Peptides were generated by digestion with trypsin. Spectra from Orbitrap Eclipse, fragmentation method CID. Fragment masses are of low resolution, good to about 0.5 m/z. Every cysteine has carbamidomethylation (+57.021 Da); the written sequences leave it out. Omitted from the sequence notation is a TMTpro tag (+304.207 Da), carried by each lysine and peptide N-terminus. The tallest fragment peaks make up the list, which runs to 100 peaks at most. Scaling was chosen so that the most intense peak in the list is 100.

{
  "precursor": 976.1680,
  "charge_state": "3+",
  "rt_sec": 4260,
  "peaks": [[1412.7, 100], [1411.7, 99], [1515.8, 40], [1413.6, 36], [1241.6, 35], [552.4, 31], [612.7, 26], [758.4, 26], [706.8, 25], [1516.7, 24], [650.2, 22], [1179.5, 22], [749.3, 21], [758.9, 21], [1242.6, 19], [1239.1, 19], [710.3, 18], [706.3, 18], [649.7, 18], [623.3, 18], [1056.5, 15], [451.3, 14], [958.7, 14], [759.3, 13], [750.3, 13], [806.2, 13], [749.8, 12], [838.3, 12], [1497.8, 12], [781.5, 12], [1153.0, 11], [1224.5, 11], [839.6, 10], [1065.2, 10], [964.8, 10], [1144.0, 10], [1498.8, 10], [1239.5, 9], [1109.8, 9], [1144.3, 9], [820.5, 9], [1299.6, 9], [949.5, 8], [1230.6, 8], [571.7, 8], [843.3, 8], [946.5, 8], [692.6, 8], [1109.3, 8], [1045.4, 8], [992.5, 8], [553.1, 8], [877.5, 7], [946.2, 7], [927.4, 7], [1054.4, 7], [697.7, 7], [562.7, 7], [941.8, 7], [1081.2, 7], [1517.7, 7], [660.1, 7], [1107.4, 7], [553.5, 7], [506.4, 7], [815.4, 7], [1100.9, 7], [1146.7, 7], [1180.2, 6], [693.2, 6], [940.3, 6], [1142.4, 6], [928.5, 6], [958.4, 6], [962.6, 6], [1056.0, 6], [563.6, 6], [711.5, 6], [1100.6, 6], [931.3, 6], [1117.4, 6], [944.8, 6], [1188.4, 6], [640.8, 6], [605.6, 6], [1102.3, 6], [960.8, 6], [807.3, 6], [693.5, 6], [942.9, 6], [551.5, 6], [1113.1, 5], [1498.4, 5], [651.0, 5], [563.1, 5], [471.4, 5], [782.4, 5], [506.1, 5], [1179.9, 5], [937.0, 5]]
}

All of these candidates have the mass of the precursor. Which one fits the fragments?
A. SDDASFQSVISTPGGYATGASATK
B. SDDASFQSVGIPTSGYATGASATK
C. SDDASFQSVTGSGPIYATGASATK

(B)
b and y ion matches: 17 for A, 20 for B and 16 for C.

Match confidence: firm
Peak assignments:
| m/z | ion |
|---|---|
| 451.3 | y1 |
| 552.4 | y2 |
| 623.3 | y3 |
| 710.3 | y4 or y12++ |
| 758.4 | y13++ |
| 781.5 | y5 |
| 782.4 | y5 13C |
| 820.5 | y6-H2O |
| 838.3 | y6 |
| 877.5 | b15++ |
| 927.4 | b6 |
| 992.5 | y8-H2O |
| 1153.0 | y21++ or b21++ |
| 1224.5 | b9-NH3 |
| 1230.6 | y10 |
| 1239.1 | b23++ |
| 1241.6 | b9 |
| 1242.6 | b9 13C |
| 1299.6 | y11-H2O |
| 1411.7 | b11 |
| 1412.7 | b11 13C |
| 1515.8 | y13 |
| 1516.7 | y13 13C |